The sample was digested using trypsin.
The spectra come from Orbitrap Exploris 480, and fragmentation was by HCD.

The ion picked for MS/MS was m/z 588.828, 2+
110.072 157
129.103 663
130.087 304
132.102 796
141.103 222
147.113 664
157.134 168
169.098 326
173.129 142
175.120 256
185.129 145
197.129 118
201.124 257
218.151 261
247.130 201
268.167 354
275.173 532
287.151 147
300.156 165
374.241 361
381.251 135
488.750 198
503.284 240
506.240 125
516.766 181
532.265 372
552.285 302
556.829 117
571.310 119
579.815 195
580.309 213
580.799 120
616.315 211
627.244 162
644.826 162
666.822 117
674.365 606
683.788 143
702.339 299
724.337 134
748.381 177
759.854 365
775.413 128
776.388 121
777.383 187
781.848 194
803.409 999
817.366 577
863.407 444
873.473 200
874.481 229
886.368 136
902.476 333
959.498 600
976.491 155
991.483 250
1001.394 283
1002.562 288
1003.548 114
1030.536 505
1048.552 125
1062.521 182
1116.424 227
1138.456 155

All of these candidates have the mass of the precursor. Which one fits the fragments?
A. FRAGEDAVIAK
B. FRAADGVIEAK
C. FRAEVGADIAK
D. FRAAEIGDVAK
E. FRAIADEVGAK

Select E (FRAIADEVGAK). Count the b and y ions that match: 5 for A, 5 for B, 5 for C, 5 for D and 11 for E.

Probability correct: 0.99
Annotated peaks: 129.103 is y1-H2O | 130.087 is y1-NH3 | 147.113 is y1 | 201.124 is y2-NH3 | 218.151 is y2 | 275.173 is y3 | 287.151 is b2-NH3 | 300.156 is internal-IAD | 374.241 is y4 | 503.284 is y5 | 579.815 is prec-H2O 2+ | 580.309 is prec-NH3 2+ | 674.365 is b6 | 775.413 is a7 | 803.409 is b7 | 873.473 is y9 | 874.481 is a8 | 902.476 is b8 | 959.498 is b9 | 1030.536 is b10